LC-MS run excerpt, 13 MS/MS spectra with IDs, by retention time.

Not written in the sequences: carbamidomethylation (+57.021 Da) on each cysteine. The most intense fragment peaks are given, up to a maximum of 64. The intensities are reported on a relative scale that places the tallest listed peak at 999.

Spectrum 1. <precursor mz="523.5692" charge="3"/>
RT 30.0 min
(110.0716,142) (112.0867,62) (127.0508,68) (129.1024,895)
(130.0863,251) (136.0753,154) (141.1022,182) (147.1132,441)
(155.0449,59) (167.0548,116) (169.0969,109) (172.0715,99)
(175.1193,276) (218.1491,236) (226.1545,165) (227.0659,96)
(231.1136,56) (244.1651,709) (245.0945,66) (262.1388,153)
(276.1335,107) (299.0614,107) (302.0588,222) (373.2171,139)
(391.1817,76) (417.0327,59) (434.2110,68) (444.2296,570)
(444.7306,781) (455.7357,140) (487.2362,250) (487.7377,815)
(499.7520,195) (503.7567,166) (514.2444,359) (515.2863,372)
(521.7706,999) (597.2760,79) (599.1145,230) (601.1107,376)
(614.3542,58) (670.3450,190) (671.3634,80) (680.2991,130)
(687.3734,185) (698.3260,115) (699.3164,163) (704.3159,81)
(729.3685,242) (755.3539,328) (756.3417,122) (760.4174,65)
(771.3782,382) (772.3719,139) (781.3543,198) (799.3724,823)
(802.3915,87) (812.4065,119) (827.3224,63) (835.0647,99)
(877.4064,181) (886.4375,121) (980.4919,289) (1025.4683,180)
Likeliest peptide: GNVDKEVM(+15.99)EQM(+15.99)EK
Confidence: probable
Backbone bonds with an ion: 6 of 12
Neutral mass: 1567.686 Da
Assignments: y1-H2O = 129.1024; y1-NH3 = 130.0863; y1 = 147.1132; b2-NH3 = 155.0449; b2 = 172.0715; y4^2 = 276.1335; y5 = 680.2991; y11^2 = 699.3164; y12^2 = 756.3417; y6 = 827.3224

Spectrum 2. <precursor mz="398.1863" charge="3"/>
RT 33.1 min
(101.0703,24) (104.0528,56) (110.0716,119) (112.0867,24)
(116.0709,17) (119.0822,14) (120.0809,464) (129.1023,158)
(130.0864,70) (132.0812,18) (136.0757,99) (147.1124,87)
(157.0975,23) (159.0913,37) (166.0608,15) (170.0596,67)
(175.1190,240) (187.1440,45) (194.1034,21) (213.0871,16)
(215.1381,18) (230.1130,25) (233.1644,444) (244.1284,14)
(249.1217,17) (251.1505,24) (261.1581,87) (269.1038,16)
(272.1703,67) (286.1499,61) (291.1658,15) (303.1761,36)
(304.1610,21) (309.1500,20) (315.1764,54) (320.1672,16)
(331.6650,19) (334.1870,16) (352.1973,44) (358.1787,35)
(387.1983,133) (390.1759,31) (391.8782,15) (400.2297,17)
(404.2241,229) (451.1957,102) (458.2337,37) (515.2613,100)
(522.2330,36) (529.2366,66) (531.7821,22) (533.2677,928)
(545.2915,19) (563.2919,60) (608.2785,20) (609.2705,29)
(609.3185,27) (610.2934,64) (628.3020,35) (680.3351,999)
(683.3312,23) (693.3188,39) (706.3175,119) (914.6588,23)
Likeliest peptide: TLHMSTAM(+15.99)ER
Confidence: probable
Backbone bonds with an ion: 6 of 9
Neutral mass: 1191.537 Da
Assignments: imm M = 104.0528; imm H = 110.0716; imm R-NH3 = 112.0867; y1 = 175.1190; a2 = 187.1440; b2 = 215.1381; y2-H2O = 286.1499; y2 = 304.1610; b3-H2O = 334.1870; b3 = 352.1973; y3-CH4SO = 387.1983; y3 = 451.1957; y4-CH4SO = 458.2337; y4 = 522.2330

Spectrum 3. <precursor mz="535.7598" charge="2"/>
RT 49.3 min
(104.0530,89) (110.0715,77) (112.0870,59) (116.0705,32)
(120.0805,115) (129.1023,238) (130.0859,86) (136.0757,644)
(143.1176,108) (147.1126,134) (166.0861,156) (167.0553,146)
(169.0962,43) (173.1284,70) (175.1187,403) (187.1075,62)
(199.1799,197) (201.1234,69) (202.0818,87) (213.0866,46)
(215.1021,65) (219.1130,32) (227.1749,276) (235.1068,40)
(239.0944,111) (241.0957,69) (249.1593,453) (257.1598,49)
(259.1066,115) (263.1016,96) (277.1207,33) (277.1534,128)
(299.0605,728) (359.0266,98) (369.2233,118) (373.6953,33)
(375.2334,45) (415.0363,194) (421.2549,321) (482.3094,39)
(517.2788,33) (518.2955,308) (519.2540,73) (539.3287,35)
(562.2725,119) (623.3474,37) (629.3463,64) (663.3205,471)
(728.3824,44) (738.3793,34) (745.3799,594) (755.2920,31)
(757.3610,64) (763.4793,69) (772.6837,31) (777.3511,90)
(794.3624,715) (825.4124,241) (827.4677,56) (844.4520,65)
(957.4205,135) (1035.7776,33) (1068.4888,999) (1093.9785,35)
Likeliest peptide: LYMTCNLR
Confidence: confident
Backbone bonds with an ion: 5 of 7
Neutral mass: 1069.505 Da
Assignments: imm M = 104.0530; imm R-NH3 = 112.0870; imm Y = 136.0757; y1 = 175.1187; a2 = 249.1593; b2 = 277.1534; y4 = 562.2725; y5 = 663.3205; y6 = 794.3624; y7 = 957.4205

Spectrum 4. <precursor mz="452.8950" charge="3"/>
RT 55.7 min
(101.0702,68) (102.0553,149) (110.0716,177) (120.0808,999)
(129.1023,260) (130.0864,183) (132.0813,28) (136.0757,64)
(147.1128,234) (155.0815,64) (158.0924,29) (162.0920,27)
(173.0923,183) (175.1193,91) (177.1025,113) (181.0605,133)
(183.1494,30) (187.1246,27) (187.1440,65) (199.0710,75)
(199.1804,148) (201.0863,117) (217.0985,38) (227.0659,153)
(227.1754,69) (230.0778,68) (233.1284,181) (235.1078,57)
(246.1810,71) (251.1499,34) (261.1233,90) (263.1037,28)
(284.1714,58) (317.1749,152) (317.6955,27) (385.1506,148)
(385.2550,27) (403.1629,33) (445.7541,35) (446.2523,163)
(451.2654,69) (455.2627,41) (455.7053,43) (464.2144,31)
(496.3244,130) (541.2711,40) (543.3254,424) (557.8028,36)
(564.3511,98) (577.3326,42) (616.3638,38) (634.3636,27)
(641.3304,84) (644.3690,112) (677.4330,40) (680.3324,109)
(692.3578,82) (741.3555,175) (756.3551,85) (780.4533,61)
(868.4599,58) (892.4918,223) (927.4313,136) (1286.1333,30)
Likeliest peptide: EDGFQFHHLVK
Confidence: probable
Backbone bonds with an ion: 4 of 10
Neutral mass: 1355.663 Da
Assignments: imm Q = 101.0702; a1 = 102.0553; imm H = 110.0716; imm F = 120.0808; y1-H2O = 129.1023; y1-NH3 = 130.0864; y1 = 147.1128; b2-H2O = 227.0659; y2 = 246.1810; y7-NH3^2 = 446.2523; y4 = 496.3244; y5-NH3 = 616.3638; y6 = 780.4533

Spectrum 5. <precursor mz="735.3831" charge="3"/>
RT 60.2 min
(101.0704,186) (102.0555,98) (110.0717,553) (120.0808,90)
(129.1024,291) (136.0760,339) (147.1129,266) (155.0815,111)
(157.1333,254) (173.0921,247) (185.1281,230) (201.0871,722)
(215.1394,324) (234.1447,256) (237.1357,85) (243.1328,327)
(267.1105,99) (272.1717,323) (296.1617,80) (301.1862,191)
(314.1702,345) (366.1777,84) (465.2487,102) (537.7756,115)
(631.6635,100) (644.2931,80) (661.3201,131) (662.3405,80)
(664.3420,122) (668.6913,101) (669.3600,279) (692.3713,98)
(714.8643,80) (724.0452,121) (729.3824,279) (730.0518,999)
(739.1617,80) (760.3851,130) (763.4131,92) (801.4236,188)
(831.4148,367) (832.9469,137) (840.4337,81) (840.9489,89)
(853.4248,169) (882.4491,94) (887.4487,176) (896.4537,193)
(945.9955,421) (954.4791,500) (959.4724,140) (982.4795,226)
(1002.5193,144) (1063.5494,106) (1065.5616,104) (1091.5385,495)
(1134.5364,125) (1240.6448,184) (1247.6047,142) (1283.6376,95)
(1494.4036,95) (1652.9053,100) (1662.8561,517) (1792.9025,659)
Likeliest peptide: EAIVEHVVHVHTSIQQYSK
Confidence: confident
Backbone bonds with an ion: 13 of 18
Neutral mass: 2203.127 Da
Assignments: imm Q = 101.0704; a1 = 102.0555; imm H = 110.0717; y1-H2O = 129.1024; imm Y = 136.0760; y1 = 147.1129; int(AI-CO) = 157.1333; a2 = 173.0921; int(AI) = 185.1281; b2 = 201.0871; y2 = 234.1447; int(HV) = 237.1357; b3-H2O = 296.1617; b3 = 314.1702; int(VEH) = 366.1777; b6-H2O = 661.3201; y11^2 = 664.3420; y17^3 = 668.6913; y18^3 = 692.3713; prec-H2O^3 = 729.3824; b7-H2O = 760.3851; y13^2 = 763.4131; b15^2 = 840.4337; y7 = 853.4248; y15-H2O^2 = 887.4487; y15^2 = 896.4537; y16^2 = 945.9955; y8 = 954.4791; y17^2 = 1002.5193; y9 = 1091.5385; y14 = 1662.8561

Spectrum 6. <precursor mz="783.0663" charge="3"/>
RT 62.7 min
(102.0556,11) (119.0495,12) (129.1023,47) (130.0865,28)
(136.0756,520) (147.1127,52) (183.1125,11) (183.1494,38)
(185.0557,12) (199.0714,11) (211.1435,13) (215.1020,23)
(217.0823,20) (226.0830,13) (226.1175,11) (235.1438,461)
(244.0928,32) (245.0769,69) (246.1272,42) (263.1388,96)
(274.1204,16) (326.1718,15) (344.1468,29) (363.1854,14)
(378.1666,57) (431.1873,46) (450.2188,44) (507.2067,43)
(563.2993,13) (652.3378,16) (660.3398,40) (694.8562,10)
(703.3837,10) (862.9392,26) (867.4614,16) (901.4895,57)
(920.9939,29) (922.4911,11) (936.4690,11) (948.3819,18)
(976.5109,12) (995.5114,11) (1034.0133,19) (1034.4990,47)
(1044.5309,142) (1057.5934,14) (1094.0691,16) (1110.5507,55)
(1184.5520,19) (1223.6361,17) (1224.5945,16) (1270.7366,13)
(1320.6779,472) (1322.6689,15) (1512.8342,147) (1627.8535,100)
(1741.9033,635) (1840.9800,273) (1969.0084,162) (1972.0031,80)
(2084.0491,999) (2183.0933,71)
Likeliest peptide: YVDEVNDNEVLRPQILSSEK
Confidence: confident
Backbone bonds with an ion: 12 of 19
Neutral mass: 2346.177 Da
Assignments: imm E = 102.0556; y1-H2O = 129.1023; y1-NH3 = 130.0865; imm Y = 136.0756; y1 = 147.1127; int(SE-H2O) = 199.0714; int(VD) = 215.1020; int(SE) = 217.0823; int(NE-H2O) = 226.0830; int(PQ) = 226.1175; a2 = 235.1438; int(NE) = 244.0928; int(DE) = 245.0769; b2 = 263.1388; int(VDE) = 344.1468; y3 = 363.1854; b3 = 378.1666; y4 = 450.2188; b4 = 507.2067; y5 = 563.2993; y15-NH3^2 = 862.9392; y8 = 901.4895; y16^2 = 920.9939; y17-H2O^2 = 976.5109; y18-H2O^2 = 1034.0133; y18-NH3^2 = 1034.4990; y9 = 1057.5934; y13 = 1512.8342; y14 = 1627.8535; y15 = 1741.9033; y16 = 1840.9800; b19-H2O = 2183.0933

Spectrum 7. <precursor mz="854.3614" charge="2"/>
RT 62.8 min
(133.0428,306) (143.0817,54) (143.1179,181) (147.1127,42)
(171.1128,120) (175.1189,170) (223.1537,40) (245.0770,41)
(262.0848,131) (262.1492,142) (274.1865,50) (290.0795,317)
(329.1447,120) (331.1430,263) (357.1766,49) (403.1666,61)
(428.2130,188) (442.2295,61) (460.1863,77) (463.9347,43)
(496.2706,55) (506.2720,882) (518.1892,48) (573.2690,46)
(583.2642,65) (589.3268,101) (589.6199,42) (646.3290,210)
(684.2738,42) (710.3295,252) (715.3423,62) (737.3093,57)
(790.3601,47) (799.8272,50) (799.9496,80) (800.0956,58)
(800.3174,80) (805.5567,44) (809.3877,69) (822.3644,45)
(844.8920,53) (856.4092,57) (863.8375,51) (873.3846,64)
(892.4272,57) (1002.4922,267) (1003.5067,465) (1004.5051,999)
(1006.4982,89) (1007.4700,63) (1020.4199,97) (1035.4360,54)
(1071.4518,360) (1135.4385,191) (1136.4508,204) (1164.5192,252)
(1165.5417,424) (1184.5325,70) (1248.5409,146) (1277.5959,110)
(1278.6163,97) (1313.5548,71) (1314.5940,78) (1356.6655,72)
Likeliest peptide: AVCELDM(+15.99)YGM(+15.99)PFSR
Confidence: confident
Backbone bonds with an ion: 10 of 13
Neutral mass: 1706.708 Da
Assignments: imm C(cam) = 133.0428; a2 = 143.1179; b2 = 171.1128; y1 = 175.1189; y2 = 262.1492; b3 = 331.1430; int(CEL) = 403.1666; b4 = 460.1863; y4 = 506.2720; int(CELD) = 518.1892; b5 = 573.2690; y6-CH4SO = 646.3290; y6 = 710.3295; y7-CH4SO = 809.3877; prec-CH4SO^2 = 822.3644; y7 = 873.3846; y8 = 1020.4199; y9-CH4SO = 1071.4518; y10-CH4SO = 1184.5325; y10 = 1248.5409

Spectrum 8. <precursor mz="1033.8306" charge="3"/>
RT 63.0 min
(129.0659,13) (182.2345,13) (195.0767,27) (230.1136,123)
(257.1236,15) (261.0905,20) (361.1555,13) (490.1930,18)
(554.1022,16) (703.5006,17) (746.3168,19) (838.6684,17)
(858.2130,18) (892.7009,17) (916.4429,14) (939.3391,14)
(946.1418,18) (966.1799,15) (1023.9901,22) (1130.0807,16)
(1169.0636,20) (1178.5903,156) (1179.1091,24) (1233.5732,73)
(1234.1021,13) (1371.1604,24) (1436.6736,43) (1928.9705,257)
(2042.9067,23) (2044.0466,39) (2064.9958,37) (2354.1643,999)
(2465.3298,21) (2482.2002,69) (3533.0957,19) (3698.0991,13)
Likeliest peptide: TQMEQQPNVDVRPQLAQCQMELTQAR
Confidence: probable
Backbone bonds with an ion: 7 of 25
Neutral mass: 3098.470 Da
Assignments: b2 = 230.1136; int(QQ) = 257.1236; int(ME) = 261.0905; b3 = 361.1555; b4 = 490.1930; b6 = 746.3168; y20-NH3^2 = 1169.0636; y16 = 1928.9705; y17 = 2044.0466; y20 = 2354.1643; y21 = 2482.2002

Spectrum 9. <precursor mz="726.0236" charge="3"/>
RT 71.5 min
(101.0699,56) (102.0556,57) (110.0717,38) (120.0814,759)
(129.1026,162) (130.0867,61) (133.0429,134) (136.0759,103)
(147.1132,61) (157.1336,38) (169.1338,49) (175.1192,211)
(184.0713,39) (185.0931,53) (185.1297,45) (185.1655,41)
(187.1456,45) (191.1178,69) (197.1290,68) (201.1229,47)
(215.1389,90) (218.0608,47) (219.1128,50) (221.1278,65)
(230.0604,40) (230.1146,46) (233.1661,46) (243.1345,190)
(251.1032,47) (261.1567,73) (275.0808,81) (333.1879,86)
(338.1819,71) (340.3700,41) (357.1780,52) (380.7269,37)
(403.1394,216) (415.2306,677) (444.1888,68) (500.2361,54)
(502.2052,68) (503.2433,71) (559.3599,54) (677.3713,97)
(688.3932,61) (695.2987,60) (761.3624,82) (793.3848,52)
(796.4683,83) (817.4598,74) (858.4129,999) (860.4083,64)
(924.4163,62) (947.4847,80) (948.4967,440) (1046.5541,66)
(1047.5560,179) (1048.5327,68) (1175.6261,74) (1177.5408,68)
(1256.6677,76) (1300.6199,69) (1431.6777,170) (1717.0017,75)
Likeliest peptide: LENPSISDTITFPSCVPGNK
Confidence: probable
Backbone bonds with an ion: 8 of 19
Neutral mass: 2175.049 Da
Assignments: imm E = 102.0556; imm F = 120.0814; y1-H2O = 129.1026; y1-NH3 = 130.0867; imm C(cam) = 133.0429; y1 = 147.1132; int(VP-CO) = 169.1338; int(PS) = 185.0931; int(VP) = 197.1290; int(SI) = 201.1229; a2 = 215.1389; b2 = 243.1345; y2 = 261.1567; b3 = 357.1780; y4 = 415.2306; int(PSCV) = 444.1888; int(PSISD) = 500.2361; y9^2 = 503.2433; y7 = 761.3624; y8 = 858.4129
Another precursor seems to contribute: CNQVMQELLSAR [z=2] - y1 = 175.1192; b2 = 275.0808; y3 = 333.1879; b3 = 403.1394; b4 = 502.2052; y5 = 559.3599

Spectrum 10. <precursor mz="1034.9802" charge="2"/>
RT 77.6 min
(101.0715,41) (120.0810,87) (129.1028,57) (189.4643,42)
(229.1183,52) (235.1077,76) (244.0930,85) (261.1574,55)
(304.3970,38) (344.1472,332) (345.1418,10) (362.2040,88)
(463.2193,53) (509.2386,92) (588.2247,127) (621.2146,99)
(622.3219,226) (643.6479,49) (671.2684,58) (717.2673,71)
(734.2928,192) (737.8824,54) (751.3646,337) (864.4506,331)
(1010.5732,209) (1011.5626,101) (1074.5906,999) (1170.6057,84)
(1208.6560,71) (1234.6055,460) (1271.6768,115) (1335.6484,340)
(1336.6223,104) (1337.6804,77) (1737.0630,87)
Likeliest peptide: IDDFNETCPLLELM(+15.99)TNK
Confidence: confident
Backbone bonds with an ion: 11 of 16
Neutral mass: 2067.946 Da
Assignments: imm F = 120.0810; y1-H2O = 129.1028; b2 = 229.1183; int(NE) = 244.0930; y2 = 261.1574; b3 = 344.1472; int(NET) = 345.1418; y3 = 362.2040; y4 = 509.2386; b5-NH3 = 588.2247; y5 = 622.3219; b6-NH3 = 717.2673; b6 = 734.2928; y6 = 751.3646; y7 = 864.4506; y9 = 1074.5906; y10 = 1234.6055; y11 = 1335.6484

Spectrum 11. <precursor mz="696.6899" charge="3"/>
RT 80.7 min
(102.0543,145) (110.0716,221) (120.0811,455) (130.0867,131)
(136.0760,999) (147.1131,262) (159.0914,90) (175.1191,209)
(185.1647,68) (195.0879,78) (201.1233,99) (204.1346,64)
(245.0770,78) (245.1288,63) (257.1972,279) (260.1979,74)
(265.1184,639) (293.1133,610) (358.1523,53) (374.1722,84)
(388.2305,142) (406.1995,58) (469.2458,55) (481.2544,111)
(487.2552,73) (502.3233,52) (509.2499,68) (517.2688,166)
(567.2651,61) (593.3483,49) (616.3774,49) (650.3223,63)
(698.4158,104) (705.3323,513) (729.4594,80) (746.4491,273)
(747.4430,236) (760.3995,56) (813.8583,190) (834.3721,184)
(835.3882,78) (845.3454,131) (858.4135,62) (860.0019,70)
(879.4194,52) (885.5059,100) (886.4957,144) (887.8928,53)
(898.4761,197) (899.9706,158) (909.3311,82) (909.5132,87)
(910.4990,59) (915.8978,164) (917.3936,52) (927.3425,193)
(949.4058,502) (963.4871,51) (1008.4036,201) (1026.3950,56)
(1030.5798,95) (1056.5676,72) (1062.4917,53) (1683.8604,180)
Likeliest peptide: YEIVKDHM(+15.99)FYPFELLK
Confidence: confident
Backbone bonds with an ion: 8 of 15
Neutral mass: 2087.048 Da
Assignments: imm E = 102.0543; imm H = 110.0716; imm F = 120.0811; y1-NH3 = 130.0867; imm Y = 136.0760; y1 = 147.1131; int(PF) = 245.1288; y2 = 260.1979; a2 = 265.1184; b2 = 293.1133; int(PFE) = 374.1722; b3 = 406.1995; b4-H2O = 487.2552; y4 = 502.3233; y6 = 746.4491; y14^2 = 898.4761; y7 = 909.5132; y8 = 1056.5676
Another precursor seems to contribute: GHYTEGAELVDSVLDVVRK [z=3] - b2 = 195.0879; b3 = 358.1523; y5 = 616.3774; y6 = 729.4594; b8 = 845.3454

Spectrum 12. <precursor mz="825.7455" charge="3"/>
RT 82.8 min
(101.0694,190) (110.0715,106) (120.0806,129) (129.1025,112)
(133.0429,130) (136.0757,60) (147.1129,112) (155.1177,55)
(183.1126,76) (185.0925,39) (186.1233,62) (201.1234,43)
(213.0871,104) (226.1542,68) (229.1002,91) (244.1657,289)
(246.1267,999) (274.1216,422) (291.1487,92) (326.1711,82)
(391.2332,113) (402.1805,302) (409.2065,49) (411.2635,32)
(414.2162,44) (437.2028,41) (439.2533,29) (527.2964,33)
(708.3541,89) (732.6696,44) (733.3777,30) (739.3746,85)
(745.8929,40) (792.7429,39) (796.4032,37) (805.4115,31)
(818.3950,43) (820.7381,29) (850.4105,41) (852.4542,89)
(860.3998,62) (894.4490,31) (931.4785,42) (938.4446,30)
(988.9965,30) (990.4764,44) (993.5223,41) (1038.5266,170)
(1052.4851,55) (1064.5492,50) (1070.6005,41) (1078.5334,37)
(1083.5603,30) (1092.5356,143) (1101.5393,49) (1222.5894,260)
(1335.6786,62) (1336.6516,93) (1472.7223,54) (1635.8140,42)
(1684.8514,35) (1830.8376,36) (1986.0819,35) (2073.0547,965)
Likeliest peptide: CLQPDILYHLGLNTETTDFPK
Confidence: confident
Backbone bonds with an ion: 14 of 20
Neutral mass: 2474.215 Da
Assignments: imm Q = 101.0694; imm H = 110.0715; imm F = 120.0806; y1-H2O = 129.1025; a1 = 133.0429; imm Y = 136.0757; y1 = 147.1129; int(PD-CO) = 185.0925; int(PD) = 213.0871; y2-H2O = 226.1542; y2 = 244.1657; a2 = 246.1267; b2 = 274.1216; int(PDI) = 326.1711; y3 = 391.2332; b3 = 402.1805; int(PDIL) = 439.2533; int(ILYH) = 527.2964; y6 = 708.3541; int(PDILYH) = 739.3746; y14^2 = 818.3950; y16^2 = 931.4785; y8 = 938.4446; y17^2 = 988.9965; y9 = 1052.4851; y19-H2O^2 = 1092.5356; y19^2 = 1101.5393; y11 = 1222.5894; y12 = 1335.6786; y13 = 1472.7223; y14 = 1635.8140

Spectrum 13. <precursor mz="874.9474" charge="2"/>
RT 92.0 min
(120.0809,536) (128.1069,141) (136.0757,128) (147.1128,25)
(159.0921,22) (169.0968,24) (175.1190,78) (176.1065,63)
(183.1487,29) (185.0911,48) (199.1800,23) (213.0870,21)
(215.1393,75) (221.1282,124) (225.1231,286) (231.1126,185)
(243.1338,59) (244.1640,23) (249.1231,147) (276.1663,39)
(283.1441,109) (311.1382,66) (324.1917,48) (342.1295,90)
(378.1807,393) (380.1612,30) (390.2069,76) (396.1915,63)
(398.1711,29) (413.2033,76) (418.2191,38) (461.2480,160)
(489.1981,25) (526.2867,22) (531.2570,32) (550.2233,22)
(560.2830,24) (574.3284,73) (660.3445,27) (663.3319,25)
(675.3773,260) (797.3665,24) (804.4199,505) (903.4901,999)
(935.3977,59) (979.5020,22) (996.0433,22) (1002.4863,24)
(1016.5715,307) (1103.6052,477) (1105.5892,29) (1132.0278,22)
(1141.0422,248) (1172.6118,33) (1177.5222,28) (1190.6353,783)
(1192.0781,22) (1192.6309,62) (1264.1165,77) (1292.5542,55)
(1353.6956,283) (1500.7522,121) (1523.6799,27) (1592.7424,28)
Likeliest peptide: FTFYSSIVETLANTR
Confidence: confident
Backbone bonds with an ion: 13 of 14
Neutral mass: 1747.880 Da
Assignments: imm F = 120.0809; imm Y = 136.0757; y1 = 175.1190; int(TL) = 215.1393; a2 = 221.1282; b2-H2O = 231.1126; b2 = 249.1231; y2 = 276.1663; int(FY-CO) = 283.1441; int(FY) = 311.1382; b3-H2O = 378.1807; int(FYS-H2O) = 380.1612; y3 = 390.2069; b3 = 396.1915; int(FYS) = 398.1711; y4 = 461.2480; y5 = 574.3284; y6 = 675.3773; y7 = 804.4199; y8 = 903.4901; y9 = 1016.5715; y10 = 1103.6052; y11 = 1190.6353; y12 = 1353.6956

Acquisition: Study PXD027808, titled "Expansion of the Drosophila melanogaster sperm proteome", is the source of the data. Material from Drosophila melanogaster was analysed. Recorded for this sample: strain: w1118; material: sperm from seminal vesicles; time: 7 days old; medium: cornmeal medium. Digestion of the proteins employed trypsin. The instrument in this experiment was Q Exactive.